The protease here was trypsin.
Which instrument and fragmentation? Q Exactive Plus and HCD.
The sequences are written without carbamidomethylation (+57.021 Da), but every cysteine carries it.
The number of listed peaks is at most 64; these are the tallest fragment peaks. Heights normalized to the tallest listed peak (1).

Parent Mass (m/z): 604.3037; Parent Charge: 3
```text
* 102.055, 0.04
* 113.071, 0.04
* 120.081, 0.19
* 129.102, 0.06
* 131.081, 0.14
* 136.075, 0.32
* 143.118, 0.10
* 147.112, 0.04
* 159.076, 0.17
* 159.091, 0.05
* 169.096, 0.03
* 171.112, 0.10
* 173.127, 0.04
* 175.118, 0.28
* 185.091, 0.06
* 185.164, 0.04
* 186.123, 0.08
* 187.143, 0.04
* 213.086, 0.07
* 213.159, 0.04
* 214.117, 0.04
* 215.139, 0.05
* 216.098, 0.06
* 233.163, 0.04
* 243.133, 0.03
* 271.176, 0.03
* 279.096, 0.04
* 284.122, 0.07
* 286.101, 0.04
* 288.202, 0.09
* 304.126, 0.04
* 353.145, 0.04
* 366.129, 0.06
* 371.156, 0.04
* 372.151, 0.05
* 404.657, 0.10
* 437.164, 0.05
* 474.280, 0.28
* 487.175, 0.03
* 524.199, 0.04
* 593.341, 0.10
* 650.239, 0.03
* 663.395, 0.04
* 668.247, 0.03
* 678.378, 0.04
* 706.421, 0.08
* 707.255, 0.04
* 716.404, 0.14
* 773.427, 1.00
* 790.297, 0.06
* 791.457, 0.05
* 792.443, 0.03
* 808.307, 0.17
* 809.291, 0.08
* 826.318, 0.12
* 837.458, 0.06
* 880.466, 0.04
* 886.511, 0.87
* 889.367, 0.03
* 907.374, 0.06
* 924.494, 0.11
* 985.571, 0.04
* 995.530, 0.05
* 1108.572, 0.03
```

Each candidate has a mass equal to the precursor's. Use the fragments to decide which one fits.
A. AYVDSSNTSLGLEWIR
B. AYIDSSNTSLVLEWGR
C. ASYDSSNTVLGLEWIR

Best fit: C

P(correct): 0.99
Labelled peaks: 102.055 [imm E], 131.081 [a2], 136.075 [imm Y], 143.118 [LG-CO internal], 159.076 [b2], 159.091 [imm W], 171.112 [LG internal], 175.118 [y1], 185.164 [VL-CO internal], 213.159 [VL internal], 215.139 [LE-CO internal], 216.098 [NT internal], 243.133 [LE internal], 271.176 [y2-NH3], 279.096 [YD internal], 288.202 [y2], 304.126 [b3-H2O], 366.129 [SYD internal], 437.164 [b4], 474.280 [y3], 524.199 [b5], 707.255 [b7-H2O], 716.404 [y5], 773.427 [y6], 808.307 [b8-H2O], 809.291 [b8-NH3], 826.318 [b8], 886.511 [y7], 907.374 [b9-H2O], 985.571 [y8]